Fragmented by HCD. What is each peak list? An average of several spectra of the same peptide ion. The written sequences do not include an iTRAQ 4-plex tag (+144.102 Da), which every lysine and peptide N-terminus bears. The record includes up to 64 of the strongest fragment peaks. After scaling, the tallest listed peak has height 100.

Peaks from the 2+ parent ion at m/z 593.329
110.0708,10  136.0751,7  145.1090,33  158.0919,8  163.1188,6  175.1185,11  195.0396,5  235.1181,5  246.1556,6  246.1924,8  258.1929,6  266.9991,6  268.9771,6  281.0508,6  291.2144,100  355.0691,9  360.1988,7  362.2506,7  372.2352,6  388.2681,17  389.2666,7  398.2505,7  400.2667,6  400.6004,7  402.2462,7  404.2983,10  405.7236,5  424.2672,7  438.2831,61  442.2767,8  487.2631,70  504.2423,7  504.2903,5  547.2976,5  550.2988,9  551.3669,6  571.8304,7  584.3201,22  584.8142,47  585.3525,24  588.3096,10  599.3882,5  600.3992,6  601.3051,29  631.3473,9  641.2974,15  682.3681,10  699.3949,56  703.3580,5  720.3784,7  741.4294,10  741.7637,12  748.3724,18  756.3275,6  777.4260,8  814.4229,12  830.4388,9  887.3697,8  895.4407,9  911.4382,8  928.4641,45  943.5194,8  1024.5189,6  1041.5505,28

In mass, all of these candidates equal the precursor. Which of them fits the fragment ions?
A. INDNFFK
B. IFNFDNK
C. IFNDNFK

Choice A, INDNFFK. Matching b and y ions: 12 for A, 4 for B and 6 for C.

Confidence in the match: very high
Peak assignments: y1 at 291.2144, y2 at 438.2831, y3 at 585.3525, y4 at 699.3949, y5 at 814.4229, y6 at 928.4641, b1 at 258.1929, b2 at 372.2352, b3 at 487.2631, b4 at 601.3051, b5 at 748.3724, b6 at 895.4407, y4-17 at 682.3681, y6-17 at 911.4382, a5 at 720.3784, parent-18^2+ at 584.3201, parent-17^2+ at 584.8142, intact tag at 145.1090